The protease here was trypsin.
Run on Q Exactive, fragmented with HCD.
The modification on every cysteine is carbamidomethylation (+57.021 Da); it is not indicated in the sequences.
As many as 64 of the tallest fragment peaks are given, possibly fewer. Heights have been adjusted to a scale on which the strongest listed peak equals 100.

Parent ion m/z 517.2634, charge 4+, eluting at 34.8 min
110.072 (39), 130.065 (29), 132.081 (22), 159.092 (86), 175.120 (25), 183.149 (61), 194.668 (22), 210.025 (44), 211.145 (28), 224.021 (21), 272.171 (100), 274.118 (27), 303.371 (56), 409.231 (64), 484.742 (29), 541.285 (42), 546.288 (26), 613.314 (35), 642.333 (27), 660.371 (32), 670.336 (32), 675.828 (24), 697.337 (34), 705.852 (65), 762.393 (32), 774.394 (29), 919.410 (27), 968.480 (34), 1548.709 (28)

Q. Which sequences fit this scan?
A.
1) WSATPIANGSLGHDIHHPR: 0.99

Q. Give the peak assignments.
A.
110.072  H immonium
159.092  W immonium
175.120  y1
183.149  int PI-CO
211.145  int PI
272.171  y2
274.118  b2
409.231  y3
484.742  y8^2
541.285  y9^2
546.288  y4
613.314  y11^2
670.336  y12^2
697.337  y13-NH3^2
705.852  y13^2
762.393  y14^2
774.394  y6
968.480  y8

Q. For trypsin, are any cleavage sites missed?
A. No missed cleavages.

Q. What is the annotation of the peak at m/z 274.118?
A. m/z 274.118 is b2: the first 2 residues (WS), charge 1+.